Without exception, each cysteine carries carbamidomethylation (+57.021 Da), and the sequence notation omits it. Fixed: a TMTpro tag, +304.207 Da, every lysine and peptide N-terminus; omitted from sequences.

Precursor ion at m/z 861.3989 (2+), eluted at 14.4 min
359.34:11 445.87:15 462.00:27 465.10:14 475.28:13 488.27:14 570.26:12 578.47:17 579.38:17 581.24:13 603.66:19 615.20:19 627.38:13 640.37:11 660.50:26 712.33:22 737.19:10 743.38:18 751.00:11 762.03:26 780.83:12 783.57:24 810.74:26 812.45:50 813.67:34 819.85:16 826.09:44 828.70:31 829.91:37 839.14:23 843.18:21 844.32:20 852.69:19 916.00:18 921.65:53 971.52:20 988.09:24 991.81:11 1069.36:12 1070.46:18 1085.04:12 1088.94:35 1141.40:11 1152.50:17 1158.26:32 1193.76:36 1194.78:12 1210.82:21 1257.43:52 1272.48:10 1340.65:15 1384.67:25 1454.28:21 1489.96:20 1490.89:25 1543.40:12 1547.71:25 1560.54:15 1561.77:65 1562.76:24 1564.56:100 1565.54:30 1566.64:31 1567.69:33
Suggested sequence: CTSCGTVAENYR
Est. probability: 90%
Share of listed intensity explained: 12%
Backbone bonds with an ion: 7 of 11
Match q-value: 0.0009
Protein match: NAD-dependent protein deacylase sirtuin-5, mitochondrial (Sirt5, Q8K2C6)
Measured neutral mass: 1720.783 Da
Assignments: 465.10 b1; 581.24 y4; 971.52 b6; 1069.36 y9; 1070.46 b7; 1141.40 b8; 1257.43 y11; 1384.67 b10; 1547.71 b11

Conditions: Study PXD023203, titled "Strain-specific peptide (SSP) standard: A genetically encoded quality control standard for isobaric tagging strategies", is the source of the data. Sample species: Mus musculus. Recorded for this sample: material: liver; mixed channels: liver from 8 mouse strains (129S1/SvImJ, A/J, C57BL/6J, CAST/EiJ, NOD/ShiLtJ, NZO/HlLtJ, PWK/PhJ, WSB/EiJ). enzyme=trypsin. Instrument and fragmentation method: Orbitrap Eclipse, CID. Fragments were measured at unit resolution, so match them within 0.5 m/z.